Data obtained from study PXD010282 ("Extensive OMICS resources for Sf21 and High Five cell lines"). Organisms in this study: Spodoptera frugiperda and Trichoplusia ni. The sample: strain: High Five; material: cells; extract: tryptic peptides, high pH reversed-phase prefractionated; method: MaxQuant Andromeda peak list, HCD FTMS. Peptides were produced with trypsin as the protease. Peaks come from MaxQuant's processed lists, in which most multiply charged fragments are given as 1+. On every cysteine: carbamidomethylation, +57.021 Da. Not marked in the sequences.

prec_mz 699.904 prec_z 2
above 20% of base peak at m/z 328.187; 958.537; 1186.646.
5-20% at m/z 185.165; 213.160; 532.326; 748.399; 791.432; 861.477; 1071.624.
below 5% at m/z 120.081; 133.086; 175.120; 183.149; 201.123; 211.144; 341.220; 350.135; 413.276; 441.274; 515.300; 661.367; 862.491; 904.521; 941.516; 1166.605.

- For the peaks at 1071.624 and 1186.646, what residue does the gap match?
  The match is aspartate (D): gap 115.022, residue mass 115.027.

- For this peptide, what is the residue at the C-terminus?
  That is arginine (R).

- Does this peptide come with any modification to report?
  None to report.

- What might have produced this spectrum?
  1. LVDLPLSEPFLR | 0.99

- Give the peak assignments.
  958.537 y8 | 328.187 b3 | 1186.646 y10 | 185.165 a2 | 748.399 y6 | 532.326 y4 | 213.160 b2 | 1071.624 y9 | 861.477 y7 | 120.081 Imm-F | 183.149 internal-LP-28 | 413.276 a4 | 175.120 y1 | 211.144 internal-LP | 941.516 y8-17 | 201.123 internal-LS | 515.300 y4-17 | 661.367 y5 | 441.274 b4

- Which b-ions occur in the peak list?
  b2, b3 and b4.

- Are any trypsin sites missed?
  Zero missed sites.

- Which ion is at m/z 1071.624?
  Ion y9 is the peak at m/z 1071.624: the last 9 residues (LPLSEPFLR), charge 1+.